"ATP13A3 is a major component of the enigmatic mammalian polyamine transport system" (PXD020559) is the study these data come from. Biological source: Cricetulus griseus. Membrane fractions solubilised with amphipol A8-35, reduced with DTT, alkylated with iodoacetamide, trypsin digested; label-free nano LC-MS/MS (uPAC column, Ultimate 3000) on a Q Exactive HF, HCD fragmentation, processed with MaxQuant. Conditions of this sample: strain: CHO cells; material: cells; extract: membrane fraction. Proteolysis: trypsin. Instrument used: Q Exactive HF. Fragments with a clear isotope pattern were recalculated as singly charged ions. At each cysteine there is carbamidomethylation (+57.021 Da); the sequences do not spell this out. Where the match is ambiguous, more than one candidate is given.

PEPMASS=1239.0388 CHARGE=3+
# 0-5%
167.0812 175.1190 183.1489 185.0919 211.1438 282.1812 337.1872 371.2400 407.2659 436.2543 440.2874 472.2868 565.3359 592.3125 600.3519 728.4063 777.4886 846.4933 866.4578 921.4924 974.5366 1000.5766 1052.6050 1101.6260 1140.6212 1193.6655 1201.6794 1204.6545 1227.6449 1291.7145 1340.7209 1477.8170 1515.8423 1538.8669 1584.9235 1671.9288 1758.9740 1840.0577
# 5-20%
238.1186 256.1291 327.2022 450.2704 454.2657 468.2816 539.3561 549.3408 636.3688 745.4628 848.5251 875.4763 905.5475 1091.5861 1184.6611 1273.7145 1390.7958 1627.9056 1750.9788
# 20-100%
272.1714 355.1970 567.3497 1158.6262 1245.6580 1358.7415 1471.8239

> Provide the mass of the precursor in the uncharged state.
Evaluating 3 × (m/z − 1.00728) gives 3714.095 Da.

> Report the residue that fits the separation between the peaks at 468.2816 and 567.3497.
The residue mass of valine (V) is 99.0684, which matches the gap of 99.0681.

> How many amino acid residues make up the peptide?
37 amino acid residues.

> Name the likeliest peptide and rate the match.
VLPSAVPIAGPPLVTATTTAVSSILLSPSVFQQTVPR
Confidence in the match: 99%

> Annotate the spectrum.
internal PS-H2O 167.0812, y1 175.1190, internal LP-CO 183.1489, internal PS 185.0919, internal LP 211.1438, internal PSA-H2O 238.1186, internal PSA 256.1291, y2 272.1714, internal PIA 282.1812, internal PSAV 355.1970, y3 371.2400, internal PPLV 407.2659, internal PIAGP 436.2543, a5 440.2874, b5-H2O 450.2704, b5 468.2816, y4 472.2868, a6 539.3561, b6-H2O 549.3408, internal PSAVPI 565.3359, b6 567.3497, y5 600.3519, y6 728.4063, b8 777.4886, b9 848.5251, y7 875.4763, b10 905.5475, y8 974.5366, y10-H2O 1140.6212, y10 1158.6262, y11-H2O 1227.6449, y11 1245.6580, y12-H2O 1340.7209, y12 1358.7415, y13 1471.8239, b17 1584.9235, y15 1671.9288, y16 1758.9740, b20-H2O 1840.0577

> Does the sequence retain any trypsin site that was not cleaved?
No missed cleavages.